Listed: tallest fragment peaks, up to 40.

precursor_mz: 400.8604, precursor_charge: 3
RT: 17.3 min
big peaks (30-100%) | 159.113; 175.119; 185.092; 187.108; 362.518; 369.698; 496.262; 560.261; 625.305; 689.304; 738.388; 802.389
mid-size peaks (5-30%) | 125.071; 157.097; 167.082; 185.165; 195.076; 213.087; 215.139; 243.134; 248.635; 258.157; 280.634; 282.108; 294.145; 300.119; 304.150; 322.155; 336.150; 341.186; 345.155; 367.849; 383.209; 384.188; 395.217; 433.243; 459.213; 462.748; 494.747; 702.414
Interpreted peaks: 159.113 (int SV-28); 175.119 (y1); 185.092 (a2); 187.108 (int SV); 195.076 (b2-18); 213.087 (b2); 215.139 (int IE-28); 243.134 (int IE); 248.635 (y4-64^2); 258.157 (y2-64); 280.634 (y4^2); 282.108 (b3-18); 300.119 (b3); 322.155 (y2); 336.150 (y5-18^2); 345.155 (y5^2); 362.518 (y9^3); 395.217 (y3-64); 459.213 (y3); 462.748 (y8-64^2); 494.747 (y8^2); 496.262 (y4-64); 560.261 (y4); 625.305 (y5-64); 689.304 (y5); 738.388 (y6-64); 802.389 (y6)
Top hit: DPSVIETHM[Oxidation]R
Probability: 0.99
PTMs: oxidation on M9
Chemical formula: C49H81N15O18S
Monoisotopic mass: 1199.5605 Da
Error: -0.9 ppm
Explained intensity: 78%
Backbone bonds with an ion: 9 of 9
From protein: Glycoprotein endo-alpha-1,2-mannosidase (MANEA, Q5SRI9)
Residues the ladder does not order: none

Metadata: This one is from Homo sapiens. enzyme=trypsin. Fragmented using HCD.